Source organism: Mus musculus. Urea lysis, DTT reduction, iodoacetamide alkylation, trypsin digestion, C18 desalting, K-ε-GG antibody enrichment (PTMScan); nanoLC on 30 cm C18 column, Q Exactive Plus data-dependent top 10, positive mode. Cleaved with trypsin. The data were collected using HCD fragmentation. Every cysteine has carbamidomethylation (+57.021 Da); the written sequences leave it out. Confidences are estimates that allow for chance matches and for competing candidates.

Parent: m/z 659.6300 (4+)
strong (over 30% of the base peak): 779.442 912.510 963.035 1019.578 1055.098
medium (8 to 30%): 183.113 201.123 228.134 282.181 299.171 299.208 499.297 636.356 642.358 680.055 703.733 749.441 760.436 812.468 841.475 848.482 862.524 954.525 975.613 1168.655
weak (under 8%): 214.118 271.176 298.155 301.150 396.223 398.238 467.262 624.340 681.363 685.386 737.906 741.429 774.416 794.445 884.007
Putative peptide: ISVGGIAITGAGRLPCHLIIHAVGPR
Assignment confidence: 0.99
Mods: only the fixed ones
Calculated mass: 2634.4904 Da
Bond coverage: 17 of 25
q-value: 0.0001
Observed mass: 2634.491 Da
Peak identities:
- y5, 499.297
- y6, 636.356
- y7, 749.441
- y8, 862.524
- y9, 975.613
- y12 2+, 685.386
- y15 2+, 848.482
- y16 2+, 884.007
- y17 2+, 912.510
- y18 2+, 963.035
- y18 3+, 642.358
- y19 2+, 1019.578
- y19 3+, 680.055
- y20 2+, 1055.098
- y20 3+, 703.733
- y21 3+, 741.429
- y22 3+, 760.436
- y23 2+, 1168.655
- y23 3+, 779.442
- y24 3+, 812.468
- y25 3+, 841.475
- b2, 201.123
- y18-NH3 2+, 954.525
- b2-H2O, 183.113
- b3-H2O, 282.181
- b5-H2O, 396.223
- VGG internal, 214.118
- GGI internal, 228.134
- GGIA internal, 299.171
- SVGG internal, 301.150